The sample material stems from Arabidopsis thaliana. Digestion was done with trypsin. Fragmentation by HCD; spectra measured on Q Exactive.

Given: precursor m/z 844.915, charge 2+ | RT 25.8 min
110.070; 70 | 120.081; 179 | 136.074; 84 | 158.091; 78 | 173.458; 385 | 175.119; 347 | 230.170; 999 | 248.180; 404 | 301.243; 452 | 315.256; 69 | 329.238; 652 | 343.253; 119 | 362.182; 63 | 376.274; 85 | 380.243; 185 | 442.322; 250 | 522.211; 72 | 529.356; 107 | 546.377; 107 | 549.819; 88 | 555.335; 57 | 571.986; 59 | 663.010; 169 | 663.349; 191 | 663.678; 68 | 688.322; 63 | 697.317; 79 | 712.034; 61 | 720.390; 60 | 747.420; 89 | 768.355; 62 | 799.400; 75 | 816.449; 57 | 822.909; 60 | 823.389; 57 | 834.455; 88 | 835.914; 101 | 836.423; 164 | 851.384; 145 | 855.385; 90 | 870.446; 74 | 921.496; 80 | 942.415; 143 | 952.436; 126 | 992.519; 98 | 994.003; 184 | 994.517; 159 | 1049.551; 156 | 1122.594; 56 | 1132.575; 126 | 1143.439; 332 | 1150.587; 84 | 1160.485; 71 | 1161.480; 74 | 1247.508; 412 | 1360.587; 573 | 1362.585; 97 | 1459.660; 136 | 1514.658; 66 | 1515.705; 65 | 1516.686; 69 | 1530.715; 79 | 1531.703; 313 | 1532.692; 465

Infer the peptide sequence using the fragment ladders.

The precursor has m/z 844.915 and charge 2+, which gives a neutral mass of 1687.815 Da.

y ladder as read from the C-terminus, with water plus a proton (19.018) as the base:
y1 175.119: +156.101 = R
y(n) 697.317: +522.198 = a gap, left open
y(n) 768.355: +71.038 = A
y(n) 855.385: +87.030 = S
y(n) 942.415: +87.030 = S
y(n) 1160.485: +218.070 = possibly A + M(+15.99), or M + S
y(n) 1247.508: +87.023 = S
y(n) 1360.587: +113.079 = L/I
Remaining mass between the last y ion and MH+: 328.24 = V with the terminal +229.16

b series | from N-terminus | start H+ (1.007):
b1 329.238: +328.231 = V with the terminal +229.16
b2 442.322: +113.084 = L/I
b3 529.356: +87.034 = S
b(n) 747.420: +218.064 = possibly A + M(+15.99), or M + S
b(n) 834.455: +87.035 = S
b(n) 921.496: +87.041 = S
b(n) 992.519: +71.023 = A
b(n) 1049.551: +57.032 = G
b(n) 1150.587: +101.036 = T

From b 1150.587, y 175.119 and the neutral mass: 364.12 = a gap, left open

Together the steps give [+229.1629]-VLS<gap 218.064>SSAGT<gap 364.12>R, with each open stretch written as its mass. L stands for leucine or isoleucine, which have the same mass.

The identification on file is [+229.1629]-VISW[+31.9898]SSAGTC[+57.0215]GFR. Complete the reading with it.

Gap 218.064 -> W[+31.9898] (218.069)
Gap 364.12 -> C[+57.0215]GF (364.121)
Its calculated mass is 1687.819 Da, and the precursor gives 1687.815.

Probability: 90%
Assigned peaks: 175.119 y1; 697.317 y6; 768.355 y7; 855.385 y8; 942.415 y9; 1160.485 y10; 1247.508 y11; 1360.587 y12; 329.238 b1; 442.322 b2; 529.356 b3; 747.420 b4; 834.455 b5; 921.496 b6; 992.519 b7; 1049.551 b8; 1150.587 b9; 158.091 y1-NH3; 362.182 y3-NH3; 522.211 y4-NH3; 1143.439 y10-NH3; 816.449 b5-H2O; 1132.575 b9-H2O; 301.243 a1; 1122.594 a9; 835.914 prec-H2O^2; 120.081 imm(F); 230.170 cleaved tag; 836.423 prec-H2O^2 M+1; 1161.480 y10 M+1